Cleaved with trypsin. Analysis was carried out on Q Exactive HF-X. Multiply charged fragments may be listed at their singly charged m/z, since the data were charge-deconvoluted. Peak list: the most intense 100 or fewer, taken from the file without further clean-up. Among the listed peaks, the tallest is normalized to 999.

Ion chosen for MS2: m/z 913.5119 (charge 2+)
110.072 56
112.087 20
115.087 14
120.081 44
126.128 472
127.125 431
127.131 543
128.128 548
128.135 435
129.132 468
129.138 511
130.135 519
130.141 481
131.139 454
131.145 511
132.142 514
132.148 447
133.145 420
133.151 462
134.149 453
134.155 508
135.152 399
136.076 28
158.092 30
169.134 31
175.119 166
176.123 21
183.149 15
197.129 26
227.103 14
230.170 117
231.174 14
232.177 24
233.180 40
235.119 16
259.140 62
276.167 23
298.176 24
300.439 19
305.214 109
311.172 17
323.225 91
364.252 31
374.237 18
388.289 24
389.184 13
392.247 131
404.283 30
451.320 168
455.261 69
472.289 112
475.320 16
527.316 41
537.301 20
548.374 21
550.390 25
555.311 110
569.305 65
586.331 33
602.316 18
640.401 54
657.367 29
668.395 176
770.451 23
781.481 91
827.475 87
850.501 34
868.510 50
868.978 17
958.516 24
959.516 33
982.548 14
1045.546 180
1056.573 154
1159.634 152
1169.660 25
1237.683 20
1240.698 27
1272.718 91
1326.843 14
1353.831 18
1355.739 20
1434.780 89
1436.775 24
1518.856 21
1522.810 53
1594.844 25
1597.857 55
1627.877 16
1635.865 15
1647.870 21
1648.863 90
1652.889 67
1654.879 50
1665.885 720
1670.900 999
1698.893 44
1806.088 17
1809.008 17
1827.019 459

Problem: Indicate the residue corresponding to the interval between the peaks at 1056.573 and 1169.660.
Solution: A gap of 113.087 fits leucine or isoleucine (L/I), residue mass 113.084.

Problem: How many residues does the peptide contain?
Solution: The peptide is 14 residues long.

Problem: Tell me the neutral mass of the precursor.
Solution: The expression (m/z − 1.00728) × 2 evaluates to 1825.009 Da.

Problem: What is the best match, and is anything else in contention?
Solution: [TMTpro]-SYLLSMGIANPVTR
Confidence: high, 99%
Other contenders: none

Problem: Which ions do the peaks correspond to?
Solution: 112.087 [imm R-17], 126.128 [reporter ion], 127.125 [reporter ion], 127.131 [reporter ion], 128.128 [reporter ion], 128.135 [reporter ion], 129.132 [reporter ion], 129.138 [reporter ion], 130.135 [reporter ion], 130.141 [reporter ion], 131.139 [reporter ion], 131.145 [reporter ion], 132.142 [reporter ion], 132.148 [reporter ion], 133.145 [reporter ion], 133.151 [reporter ion], 134.149 [reporter ion], 134.155 [reporter ion], 135.152 [reporter ion], 136.076 [imm Y], 158.092 [y1-17], 175.119 [y1], 176.123 [y1 isotope], 259.140 [y2-17], 276.167 [y2], 298.176 [int. PVT], 305.214 [tag ion], 311.172 [int. NPV], 364.252 [a1], 389.184 [int. LSMG], 392.247 [b1], 455.261 [y4-17], 472.289 [y4], 527.316 [a2], 537.301 [b2-18], 555.311 [b2], 569.305 [y5-17], 586.331 [y5], 640.401 [a3], 657.367 [y6], 668.395 [b3], 770.451 [y7], 781.481 [b4], 827.475 [y8], 850.501 [b5-18], 868.510 [b5], 958.516 [y9], 1045.546 [y10], 1056.573 [b7], 1169.660 [b8], 1240.698 [b9], 1434.780 [y13]

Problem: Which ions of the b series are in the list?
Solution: b1, b2, b3, b4, b5, b7, b8 and b9.

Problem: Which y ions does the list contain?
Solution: y1, y2, y4, y5, y6, y7, y8, y9, y10 and y13.